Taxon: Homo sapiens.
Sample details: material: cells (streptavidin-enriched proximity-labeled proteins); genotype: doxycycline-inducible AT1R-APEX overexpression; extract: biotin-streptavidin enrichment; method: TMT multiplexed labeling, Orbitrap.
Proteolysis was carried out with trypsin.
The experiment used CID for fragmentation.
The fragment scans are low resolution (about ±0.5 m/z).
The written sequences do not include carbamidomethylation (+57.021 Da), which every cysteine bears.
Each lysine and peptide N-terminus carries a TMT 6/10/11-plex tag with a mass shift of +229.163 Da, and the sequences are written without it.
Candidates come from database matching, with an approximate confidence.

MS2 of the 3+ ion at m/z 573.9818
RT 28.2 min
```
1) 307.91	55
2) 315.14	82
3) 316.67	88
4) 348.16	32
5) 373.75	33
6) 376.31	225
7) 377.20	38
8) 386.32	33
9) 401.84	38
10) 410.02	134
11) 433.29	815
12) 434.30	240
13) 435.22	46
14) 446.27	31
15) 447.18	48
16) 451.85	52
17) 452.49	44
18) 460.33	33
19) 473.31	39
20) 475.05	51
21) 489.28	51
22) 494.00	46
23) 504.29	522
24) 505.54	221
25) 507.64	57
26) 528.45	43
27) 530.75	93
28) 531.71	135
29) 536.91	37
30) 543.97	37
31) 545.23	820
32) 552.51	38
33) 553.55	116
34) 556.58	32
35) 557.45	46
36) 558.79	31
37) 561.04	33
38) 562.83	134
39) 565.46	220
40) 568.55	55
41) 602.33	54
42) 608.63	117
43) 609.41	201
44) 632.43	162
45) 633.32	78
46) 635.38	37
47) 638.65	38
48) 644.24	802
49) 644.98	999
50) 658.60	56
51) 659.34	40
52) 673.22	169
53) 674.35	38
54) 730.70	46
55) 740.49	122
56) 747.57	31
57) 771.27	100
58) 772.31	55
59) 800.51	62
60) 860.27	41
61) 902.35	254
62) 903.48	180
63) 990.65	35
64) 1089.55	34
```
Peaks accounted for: 376.31 is y1; 433.29 is y2; 504.29 is y3; 316.67 is y4²⁺; 410.02 is y5²⁺; 528.45 is b3; 771.27 is b5; 386.32 is b5²⁺; 902.35 is b6; 451.85 is b6²⁺; 545.23 is b7²⁺; 608.63 is b8²⁺; 644.24 is b9²⁺; 632.43 is y4 or y9²⁺; 434.30 is y2 M+1; 772.31 is b5 M+1; 903.48 is b6 M+1
Rank 1: QVADQMWQAGK 99%
Elemental formula: C70[13C]8H124N18[15N]2O21S | Mass error: +3.3 ppm | Matched intensity: 54% | Bond coverage: 7 of 10 | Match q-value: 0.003 | From protein: Protein YIPF3 (YIPF3, Q9GZM5) | Organism: Homo sapiens | Residues the ladder does not order: Q1-A3, D4-Q5